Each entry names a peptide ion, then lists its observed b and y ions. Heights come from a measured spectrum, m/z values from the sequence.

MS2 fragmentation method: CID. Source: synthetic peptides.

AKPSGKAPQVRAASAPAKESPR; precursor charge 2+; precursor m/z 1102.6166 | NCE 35
359.204 300 y3
441.246 110 b5
488.246 100 y4
569.341 120 b6
616.341 10 y5
631.870 10 b13++
640.378 160 b7
675.386 20 b14++
687.378 50 y6
710.905 20 b15++
734.405 20 y14++
737.430 10 b8
759.431 90 b16++
782.931 290 y15++
784.431 639 y7
794.950 50 b17++
818.450 240 y16++
855.468 170 y8
858.997 190 b18++
865.489 60 b9
882.497 280 y17++
911.008 220 y18++
923.518 100 b19++
942.500 340 y9
964.557 100 b10
967.034 250 b20++
1003.051 879 y20++
1013.537 210 y10
1015.561 100 b21++
1067.098 140 y21++
1084.575 999 y11
1120.659 250 b11
1191.696 70 b12
1240.676 60 y12
1262.733 140 b13
1339.744 30 y13
1349.765 70 b14
1420.802 440 b15
1517.855 50 b16
1564.855 80 y15
1588.892 30 b17
1716.987 260 b18
1846.029 589 b19
1933.061 50 b20

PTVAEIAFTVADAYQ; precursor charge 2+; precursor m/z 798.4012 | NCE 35
298.176 20 b3
310.140 120 y2
369.213 20 b4
381.177 40 y3
496.204 100 y4
498.256 130 b5
567.241 539 y5
611.340 390 b6
666.309 519 y6
682.377 280 b7
767.357 999 y7
829.445 699 b8
914.425 320 y8
930.493 440 b9
985.463 460 y9
1029.562 300 b10
1098.547 130 y10
1100.599 180 b11
1215.626 50 b12
1227.589 20 y11
1286.663 130 b13
1298.626 40 y12
1449.726 170 b14

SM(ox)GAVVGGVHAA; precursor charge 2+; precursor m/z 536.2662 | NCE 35
161.092 20 y2
256.135 30 y6++
292.096 50 b3
298.151 260 y3
355.203 30 y8++
363.133 120 b4
390.722 160 y9++
397.219 60 y4
419.233 40 y10++
454.241 260 y5
456.224 380 b10++
462.202 519 b5
491.742 769 b11++
492.750 420 y11++
511.262 769 y6
561.270 440 b6
610.331 999 y7
618.292 180 b7
675.313 60 b8
709.399 220 y8
774.381 280 b9
780.436 160 y9
837.458 30 y10
911.440 70 b10

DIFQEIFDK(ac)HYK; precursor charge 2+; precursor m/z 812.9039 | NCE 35
310.176 110 y2
376.187 40 b3
447.235 130 y3
496.764 10 y7++
504.245 60 b4
561.285 10 y8++
589.790 40 b9++
617.341 559 y4
625.314 120 y9++
633.288 220 b5
658.320 30 b10++
698.848 999 y10++
732.367 350 y5
746.372 230 b6
755.390 160 y11++
879.436 859 y6
893.440 100 b7
992.520 529 y7
1008.467 70 b8
1121.563 509 y8
1178.573 70 b9
1249.621 150 y9
1315.632 90 b10
1396.690 50 y10
1478.695 60 b11

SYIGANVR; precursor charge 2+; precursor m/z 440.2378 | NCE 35
175.119 20 y1
251.103 589 b2
274.187 20 y2
315.190 280 y6++
364.187 380 b3
388.230 70 y3
396.722 30 y7++
421.208 50 b4
459.267 90 y4
492.245 40 b5
516.289 929 y5
629.373 999 y6

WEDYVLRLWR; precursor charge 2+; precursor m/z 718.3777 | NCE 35
316.129 20 b2
361.198 30 y2
421.772 10 y6++
431.156 20 b3
474.282 70 y3
503.303 999 y7++
560.817 519 y8++
594.219 20 b4
625.338 40 y9++
630.383 30 y4
631.322 10 b9++
693.288 20 b5
743.468 20 y5
842.536 10 y6
962.473 50 b7
1075.557 40 b8
1261.636 120 b9

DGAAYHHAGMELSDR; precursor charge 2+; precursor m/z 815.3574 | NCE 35
244.093 10 b3
315.130 20 b4
377.178 30 y3
404.187 180 y7++
478.193 20 b5
490.262 100 y4
508.235 50 y9++
570.730 60 b11++
576.764 150 y10++
615.252 240 b6
619.305 60 y5
627.272 10 b12++
658.296 170 y11++
693.815 90 y12++
728.302 30 b14++
729.333 70 y13++
750.345 40 y6
752.311 210 b7
757.844 999 y14++
807.367 699 y7
823.348 40 b8
878.404 450 y8
880.370 40 b9
1011.410 40 b10
1015.463 639 y9
1140.453 70 b11
1152.521 250 y10
1253.537 30 b12
1315.585 40 y11
1340.569 20 b13
1455.596 130 b14

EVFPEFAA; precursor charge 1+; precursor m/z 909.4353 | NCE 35
308.160 20 y3
376.187 20 b3
473.239 20 b4
534.256 999 y5
602.282 80 b5
681.324 420 y6
749.350 509 b6
820.388 789 b7

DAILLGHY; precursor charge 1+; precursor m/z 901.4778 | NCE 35
300.155 40 b3
319.140 210 y2
376.162 240 y3
413.239 70 b4
489.246 200 y4
526.324 60 b5
583.345 70 b6
602.330 240 y5
715.414 90 y6
720.404 999 b7
786.451 160 y7

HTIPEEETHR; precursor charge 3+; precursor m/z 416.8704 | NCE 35
156.593 77 y2++
175.119 410 y1
176.603 51 b3++
207.116 282 y3++
225.129 154 b4++
239.114 410 b2
271.638 154 y4++
289.650 230 b5++
312.178 384 y2
336.159 538 y5++
352.198 692 b3
354.172 77 b6++
413.226 128 y3
449.251 999 b4
469.217 51 b8++
505.749 230 y8++
537.746 179 b9++
542.268 845 y4
556.273 282 y9++
578.293 794 b5
671.311 487 y5
707.336 307 b6
800.353 77 y6
836.378 102 b7
897.406 77 y7
937.426 26 b8

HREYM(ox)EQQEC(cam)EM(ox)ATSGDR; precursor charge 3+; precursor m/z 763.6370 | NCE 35
290.146 55 y2
294.167 194 b2
347.167 250 y3
423.210 83 b3
431.679 139 b6++
434.199 666 y4
495.709 555 b7++
521.700 194 y9++
535.247 943 y5
559.738 999 b8++
586.273 250 b4
606.284 943 y6
624.259 833 b9++
650.251 194 y11++
704.274 694 b10++
714.280 166 y12++
733.309 472 b5
753.320 500 y7
768.796 55 b11++
778.801 55 y13++
842.313 694 b12++
852.319 55 y14++
862.351 305 b6
877.832 389 b13++
882.362 500 y8
928.356 333 b14++
933.851 28 y15++
971.872 111 b15++
990.410 416 b7
998.372 55 y16++
1000.383 55 b16++
1042.393 611 y9
1118.468 139 b8
1171.435 361 y10
1247.511 166 b9
1299.494 194 y11
1407.542 55 b10

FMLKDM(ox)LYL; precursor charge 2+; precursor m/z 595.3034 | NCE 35
279.116 230 b2
295.165 230 y2
392.200 90 b3
408.249 30 y3
448.224 90 b7++
456.249 30 y7++
521.769 30 y8++
529.756 999 b8++
555.285 50 y4
635.322 30 b5
670.312 40 y5
782.358 50 b6
798.407 160 y6
895.442 579 b7
911.491 559 y7
1042.531 10 y8
1058.505 210 b8

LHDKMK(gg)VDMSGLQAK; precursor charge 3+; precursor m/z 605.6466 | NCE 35
218.150 30 y2
230.150 20 y4++
251.150 190 b2
258.661 20 y5++
302.177 20 y6++
313.160 30 b5++
346.208 30 y3
366.177 30 b3
425.210 30 y8++
434.229 80 b6++
459.293 40 y4
474.745 40 y9++
483.763 260 b7++
494.272 60 b4
516.314 100 y5
541.277 280 b8++
595.814 380 y10++
625.313 80 b5
650.313 80 b10++
661.334 80 y11++
678.824 70 b11++
725.381 140 y12++
734.387 240 y7
735.366 80 b12++
782.895 999 y13++
799.395 210 b13++
834.913 110 b14++
849.413 220 y8
851.424 130 y14++
867.451 20 b6
948.482 80 y9
966.519 30 b7
1081.546 30 b8
1321.660 10 y11

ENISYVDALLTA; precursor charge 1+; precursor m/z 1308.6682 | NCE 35
702.403 10 y7
706.341 30 b6
821.368 40 b7
892.405 140 b8
952.499 10 y9
1005.489 709 b9
1065.583 10 y10
1118.573 999 b10
1219.620 889 b11